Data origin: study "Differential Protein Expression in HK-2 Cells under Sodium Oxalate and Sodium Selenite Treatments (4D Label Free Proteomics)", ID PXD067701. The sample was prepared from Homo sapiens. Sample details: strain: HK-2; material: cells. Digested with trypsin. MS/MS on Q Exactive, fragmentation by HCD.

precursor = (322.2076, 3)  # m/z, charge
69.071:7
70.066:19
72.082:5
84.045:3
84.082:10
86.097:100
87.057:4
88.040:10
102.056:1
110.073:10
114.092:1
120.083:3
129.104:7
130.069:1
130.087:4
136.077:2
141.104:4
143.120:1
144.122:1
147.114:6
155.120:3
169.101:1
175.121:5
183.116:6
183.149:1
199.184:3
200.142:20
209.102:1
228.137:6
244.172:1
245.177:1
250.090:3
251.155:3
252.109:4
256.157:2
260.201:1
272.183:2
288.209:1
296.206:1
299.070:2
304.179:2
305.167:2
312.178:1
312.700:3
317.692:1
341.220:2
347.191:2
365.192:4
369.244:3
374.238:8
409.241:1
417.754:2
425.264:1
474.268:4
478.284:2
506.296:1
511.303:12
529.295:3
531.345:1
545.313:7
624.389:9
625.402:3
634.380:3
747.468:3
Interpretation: QVIIHNIK (confident, 99%)
Mass error: +14.9 ppm
Taxon: Homo sapiens
Precursor neutral mass: 963.601 Da
Specificity: one end was not made by the enzyme
Residues whose order the peaks leave open: Q1-V2
Fragment matches: 86.10 Imm-L/I | 200.14 a2 | 511.30 y4 | 110.07 Imm-H | 84.08 Imm-K-NH3 | 624.39 y5 | 374.24 y3 | 129.10 y1-H2O | 228.14 b2 | 147.11 y1 | 72.08 Imm-V | 130.09 y1-NH3 | 87.06 Imm-N | 312.70 y5²⁺ | 84.05 Imm-Q-NH3 | 369.24 y6²⁺ | 251.16 internal IH | 478.28 internal IIHN | 256.16 y4²⁺ | 341.22 b3 | 304.18 y5-NH3²⁺ | 260.20 y2